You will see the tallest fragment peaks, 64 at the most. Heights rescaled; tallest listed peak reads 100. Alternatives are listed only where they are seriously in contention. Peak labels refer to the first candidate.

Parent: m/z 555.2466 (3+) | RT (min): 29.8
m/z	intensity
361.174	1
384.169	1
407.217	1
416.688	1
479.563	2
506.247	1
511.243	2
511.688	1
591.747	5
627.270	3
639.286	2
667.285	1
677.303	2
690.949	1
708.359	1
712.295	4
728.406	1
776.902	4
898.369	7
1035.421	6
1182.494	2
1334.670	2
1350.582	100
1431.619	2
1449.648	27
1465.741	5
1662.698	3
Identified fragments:
* 361.174 = y3
* 639.286 = y5
* 898.369 = y8
* 1035.421 = y9
* 1182.494 = y10
* 591.747 = y10++
* 627.270 = y11++
* 1350.582 = y12
* 1449.648 = y13
* 667.285 = y12-NH3++
* 1431.619 = y13-H2O
Proposed peptide: DVVPAFHGSDFMGER
Confidence: confident
Modifications: none
Elemental formula: C73H106N20O23S
Calculated monoisotopic mass: 1662.7460 Da
Mass error: -16.9 ppm
Explained intensity: 83%
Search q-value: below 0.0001
Source protein: RRM domain-containing protein (PDIGIT_LOCUS13153, A0A9W4URW9)
Species: Periconia digitata
Precursor neutral mass: 1662.718 Da
Residues whose order the peaks leave open: D1-V2, G8-D10, F11-M12, G13-R15

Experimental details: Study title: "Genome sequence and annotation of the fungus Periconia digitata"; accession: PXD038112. organism=Periconia digitata. Protease used: trypsin. Note that the instrument was timsTOF Pro.